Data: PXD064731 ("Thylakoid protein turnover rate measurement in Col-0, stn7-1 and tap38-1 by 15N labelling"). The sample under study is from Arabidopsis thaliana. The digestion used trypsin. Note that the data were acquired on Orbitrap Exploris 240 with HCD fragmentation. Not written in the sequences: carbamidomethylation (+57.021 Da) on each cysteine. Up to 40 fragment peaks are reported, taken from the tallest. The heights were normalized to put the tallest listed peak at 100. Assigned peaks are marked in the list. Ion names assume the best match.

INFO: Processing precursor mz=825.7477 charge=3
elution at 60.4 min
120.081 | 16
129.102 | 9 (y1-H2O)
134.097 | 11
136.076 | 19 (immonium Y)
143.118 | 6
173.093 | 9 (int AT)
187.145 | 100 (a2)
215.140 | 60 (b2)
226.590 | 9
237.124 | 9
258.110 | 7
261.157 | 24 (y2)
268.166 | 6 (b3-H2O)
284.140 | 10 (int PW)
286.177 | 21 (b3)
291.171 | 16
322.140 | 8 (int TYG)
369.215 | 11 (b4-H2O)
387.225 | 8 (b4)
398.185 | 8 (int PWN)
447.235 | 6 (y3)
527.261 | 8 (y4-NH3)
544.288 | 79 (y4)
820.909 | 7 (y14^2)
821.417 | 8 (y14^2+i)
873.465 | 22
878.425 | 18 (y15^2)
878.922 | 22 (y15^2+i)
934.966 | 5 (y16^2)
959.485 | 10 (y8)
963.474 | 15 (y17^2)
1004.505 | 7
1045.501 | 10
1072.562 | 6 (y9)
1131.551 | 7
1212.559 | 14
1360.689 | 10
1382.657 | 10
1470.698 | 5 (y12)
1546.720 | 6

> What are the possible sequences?
TLATYGIN(deam)AVCTHLGCVVPWNK (0.98)

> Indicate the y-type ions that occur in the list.
y2, y3, y4, y8, y9, y12, y14, y15, y16 and y17.

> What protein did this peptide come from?
Cytochrome b6-f complex iron-sulfur subunit, chloroplastic (petC, Q9ZR03), residues 147 to 168 (other genes whose proteins hold it: 1).